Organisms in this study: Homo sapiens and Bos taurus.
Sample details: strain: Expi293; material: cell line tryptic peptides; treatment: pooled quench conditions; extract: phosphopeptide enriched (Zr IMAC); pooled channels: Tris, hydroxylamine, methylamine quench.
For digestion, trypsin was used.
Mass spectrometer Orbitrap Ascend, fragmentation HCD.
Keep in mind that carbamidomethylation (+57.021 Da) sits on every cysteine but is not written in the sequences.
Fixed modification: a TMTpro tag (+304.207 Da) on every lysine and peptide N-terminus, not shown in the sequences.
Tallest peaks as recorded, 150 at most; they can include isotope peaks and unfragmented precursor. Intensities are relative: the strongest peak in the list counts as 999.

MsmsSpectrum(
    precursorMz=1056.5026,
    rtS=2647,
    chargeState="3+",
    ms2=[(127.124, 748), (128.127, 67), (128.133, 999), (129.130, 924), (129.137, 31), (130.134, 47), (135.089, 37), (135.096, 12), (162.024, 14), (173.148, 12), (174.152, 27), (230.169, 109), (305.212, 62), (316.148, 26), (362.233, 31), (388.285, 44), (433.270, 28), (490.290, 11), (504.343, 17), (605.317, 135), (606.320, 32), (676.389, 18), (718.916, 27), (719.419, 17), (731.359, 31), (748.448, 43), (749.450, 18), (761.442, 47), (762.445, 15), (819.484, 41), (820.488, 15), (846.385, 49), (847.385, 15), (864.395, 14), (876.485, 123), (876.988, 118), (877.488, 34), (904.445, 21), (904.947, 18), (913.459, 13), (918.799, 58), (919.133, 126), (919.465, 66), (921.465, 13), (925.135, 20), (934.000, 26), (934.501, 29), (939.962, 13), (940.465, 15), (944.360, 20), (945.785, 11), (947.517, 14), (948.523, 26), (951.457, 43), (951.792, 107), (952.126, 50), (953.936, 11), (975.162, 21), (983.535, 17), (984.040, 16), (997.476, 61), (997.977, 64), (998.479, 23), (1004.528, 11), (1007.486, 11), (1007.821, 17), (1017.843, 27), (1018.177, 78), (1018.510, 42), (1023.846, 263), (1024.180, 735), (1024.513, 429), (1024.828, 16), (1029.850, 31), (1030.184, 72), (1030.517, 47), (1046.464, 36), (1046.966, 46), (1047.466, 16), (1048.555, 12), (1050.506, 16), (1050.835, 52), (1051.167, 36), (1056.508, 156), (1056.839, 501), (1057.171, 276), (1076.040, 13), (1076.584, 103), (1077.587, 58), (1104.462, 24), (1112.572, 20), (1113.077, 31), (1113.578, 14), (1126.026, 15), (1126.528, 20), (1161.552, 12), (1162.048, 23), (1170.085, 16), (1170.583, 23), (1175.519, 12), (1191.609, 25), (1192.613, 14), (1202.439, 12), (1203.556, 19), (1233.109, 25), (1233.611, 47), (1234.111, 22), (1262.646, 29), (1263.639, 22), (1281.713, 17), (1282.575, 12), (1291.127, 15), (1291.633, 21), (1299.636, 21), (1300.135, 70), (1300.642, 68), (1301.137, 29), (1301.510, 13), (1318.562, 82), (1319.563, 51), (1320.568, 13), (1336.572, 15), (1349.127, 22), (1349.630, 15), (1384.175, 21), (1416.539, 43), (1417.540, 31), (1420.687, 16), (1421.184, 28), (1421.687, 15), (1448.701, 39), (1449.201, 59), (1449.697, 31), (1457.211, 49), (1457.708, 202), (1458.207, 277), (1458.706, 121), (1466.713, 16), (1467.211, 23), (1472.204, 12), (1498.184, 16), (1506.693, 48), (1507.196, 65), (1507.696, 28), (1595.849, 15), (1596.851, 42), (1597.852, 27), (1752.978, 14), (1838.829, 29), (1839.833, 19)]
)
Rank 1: GAGDGS[Phospho]DEEVDGKADGAEAKPAE (0.99)
Modifications: phosphorylation on S6
Chemical formula: C110[13C]21H211N28[15N]6O53P
Error: -8.4 ppm
Intensity explained: 72%
Bond coverage: 16 of 22
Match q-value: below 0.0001
From protein: Myosin-9 (MYH9, P35579)
Taxon: Homo sapiens
Order not shown by the fragments: G5-S6, G12-K13, G16-A17, P21-E23
Peak assignments:
reporter 128.133
reporter 129.130
reporter 127.124
p-H3PO4³⁺ 13C 1024.180
p³⁺ 13C 1056.839
p-H3PO4³⁺ 13C2 1024.513
p³⁺ 13C2 1057.171
p-H3PO4³⁺ 1023.846
p³⁺ 1056.508
b4 605.317
y12²⁺ 876.485
y12²⁺ 13C 876.988
y8 1076.584
b11-H3PO4 1318.562
reporter 128.127
b15-H3PO4²⁺ 13C 997.977
whole tag 305.212
b15-H3PO4²⁺ 997.476
y8 13C 1077.587
p-NH3³⁺ 1050.835
b11-H3PO4 13C 1319.563
b7-H3PO4 846.385
y19-H3PO4²⁺ 13C 1233.611
reporter 130.134
b15²⁺ 13C 1046.966
y4 748.448
b11 1416.539
y5 819.484
b15²⁺ 1046.464
p-NH3³⁺ 13C 1051.167
y12²⁺ 13C2 877.488
b4 13C 606.320
y16²⁺ 13C 1113.077
reporter 129.137
b1 362.233
b11 13C 1417.540
b6-H3PO4 731.359
y10 1262.646
y13²⁺ 13C 934.501
b2 433.270
y13²⁺ 934.000
y3 316.148
y6 948.523
y19-H3PO4²⁺ 1233.109
y9 1191.609
b9-H3PO4 1104.462
b19-H3PO4²⁺ 13C 1162.048
b15-H3PO4²⁺ 13C2 998.479
y17²⁺ 13C 1170.583
y10 13C 1263.639
y19-H3PO4²⁺ 13C2 1234.111
b13-H3PO4²⁺ 904.445
b7 944.360
y16²⁺ 1112.572
b18-H3PO4²⁺ 13C 1126.528
b13-H3PO4²⁺ 13C 904.947
y4 13C 749.450
int DGKA 676.389
y14²⁺ 983.535
p-H2O³⁺ 1050.506
y14²⁺ 13C 984.040
y17²⁺ 1170.085
b15²⁺ 13C2 1047.466
y5 13C 820.488
b7-H3PO4 13C 847.385
b14-H3PO4²⁺ 13C 940.465
b18-H3PO4²⁺ 1126.026
y9 13C 1192.613
y16²⁺ 13C2 1113.578
b10 1301.510
b14-H3PO4²⁺ 939.962
b11-H3PO4 13C2 1320.568
b19-H3PO4²⁺ 1161.552
b9 1202.439
b3 490.290